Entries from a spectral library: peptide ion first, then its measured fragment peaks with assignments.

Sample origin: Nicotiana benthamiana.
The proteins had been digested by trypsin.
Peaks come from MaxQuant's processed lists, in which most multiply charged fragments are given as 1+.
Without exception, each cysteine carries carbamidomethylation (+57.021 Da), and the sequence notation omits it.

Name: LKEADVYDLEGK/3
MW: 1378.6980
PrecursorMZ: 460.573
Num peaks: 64
101.07 72
102.05 124 Imm-E
120.08 270
128.11 87
129.10 528 y_1-H2O
130.09 137 y_1-NH3
136.08 999 Imm-Y
143.12 63
147.11 331 y_1
159.09 176
165.07 138
169.13 73
170.06 88
173.13 156
175.12 193
197.13 98
197.16 113
201.12 171
204.13 223 y_2
215.14 111
242.19 69 b_2
251.10 609
255.15 149
260.20 155
262.12 99
272.17 514
276.10 91
279.10 127
294.18 115
315.17 121 y_3-H2O
333.18 116 y_3
347.23 114
444.29 87
446.26 158 y_4
523.26 208
540.28 99
543.28 79 y_5-H2O
554.30 204
557.29 252 b_5
561.29 504 y_5
564.28 74
565.31 78
573.40 152
621.30 745
628.37 91 a_6
636.34 85
641.33 333
644.43 303
656.36 191 b_6
665.30 79
677.38 162
695.33 185
724.35 345 y_6
734.38 228
749.43 75
755.47 96
782.48 65
855.53 286
884.49 115
902.50 81
903.43 67
919.53 444
1138.67 72
1440.64 117
Assignment confidence: 99%

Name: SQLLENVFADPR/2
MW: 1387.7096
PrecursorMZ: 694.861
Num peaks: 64
101.07 95 Imm-Q
102.05 119 Imm-E
105.07 111
110.07 84
120.08 469 Imm-F
129.10 217
136.08 222
147.11 148
159.09 155
173.13 144
175.12 254 y_1
185.16 91
197.13 85
201.12 121
207.11 87
215.14 76
216.10 506 b_2
229.12 72
233.16 292
246.16 88
261.16 136
272.17 999 y_2
288.20 136
329.18 326 b_3
359.24 72
444.28 312
458.23 76 y_4
472.32 91
522.27 121 y_9-NH3++
529.26 254
587.36 84
605.30 119 y_5
614.33 91
701.39 371
725.38 322
814.48 118
818.41 217 y_7
838.47 77
853.43 202
872.51 83
876.42 138
901.51 119
915.47 223
947.46 308 y_8
952.49 114
989.49 109
1023.53 155
1041.49 91
1060.54 292 y_9
1129.61 119
1131.56 98
1151.59 200
1154.58 76
1173.63 188 y_10
1175.57 94
1246.59 142
1250.66 89
1363.75 140
1388.71 762 p
1434.78 83
1581.85 116
1696.87 91
1777.93 86
1968.99 106
Assignment confidence: 99%

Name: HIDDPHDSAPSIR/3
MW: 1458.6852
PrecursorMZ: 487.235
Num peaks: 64
102.05 82
110.07 651 Imm-H
120.08 110
129.10 324
130.09 72
131.08 195 internal SA-CO
136.08 76
138.07 42
147.11 237
159.08 183 internal SA
166.06 112
171.11 47
175.12 150 y_1
185.16 52
199.18 197
200.14 149
207.12 69 internal PH-CO
219.15 69
223.16 281 a_2
227.18 61
228.13 292 y_4-NH3++
235.12 312 internal PH
242.19 58
245.08 40
251.15 259 b_2
253.09 61 internal HD
260.20 444
331.23 61
341.22 232
348.17 42 b_3-H2O
350.15 68 internal DPH
366.18 58 b_3
372.24 104
373.28 47
385.26 40
470.30 213
472.29 152 y_4
478.76 44
481.20 981 b_4
516.32 44
543.32 75 y_5
578.26 57 b_5
615.39 87
630.36 314 y_6
686.42 144
687.33 47
726.35 104
731.40 124
745.38 518 y_7
746.37 487
787.39 159
815.46 164
830.34 71 b_7
859.42 58
859.45 85
864.43 49 y_8-H2O
882.44 857 y_8
892.43 228
961.48 94 y_9-H2O
972.56 469
973.52 270
979.49 999 y_9
1209.55 57 y_11
1322.64 76 y_12
Assignment confidence: 99%

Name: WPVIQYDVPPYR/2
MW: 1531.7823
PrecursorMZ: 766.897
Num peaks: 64
101.07 26 Imm-Q
120.08 21
129.10 19
130.07 18
136.08 31 Imm-Y
146.06 20
147.11 41
159.09 50 Imm-W
170.06 34
173.13 39
174.05 22
175.12 21 y_1
185.16 45
199.18 37
213.16 29
216.10 22
227.18 20
256.15 24 a_2
284.14 28 b_2
383.21 61 b_3
496.29 26 b_4
532.29 125 y_4
596.79 33
605.80 22
631.36 57 y_5
632.31 34
661.29 19
725.29 65
745.41 19
746.38 41 y_6
838.37 64
862.48 19
902.44 47 b_7
909.44 118 y_7
913.50 18
951.45 61
977.50 79
978.48 37
1001.51 24 b_8
1020.48 20 y_8-NH3
1022.51 20
1032.52 24
1037.50 129 y_8
1088.49 45
1089.49 56
1150.59 112 y_9
1192.58 21
1193.56 35
1208.58 56
1211.58 18
1249.66 69 y_10
1283.63 35
1346.71 186 y_11
1348.79 21
1363.69 44
1515.77 78
1532.79 999 p
1565.66 20
1578.68 20
1677.75 55
1693.72 30
1792.79 31
2023.91 23
2114.03 22
Assignment confidence: 99%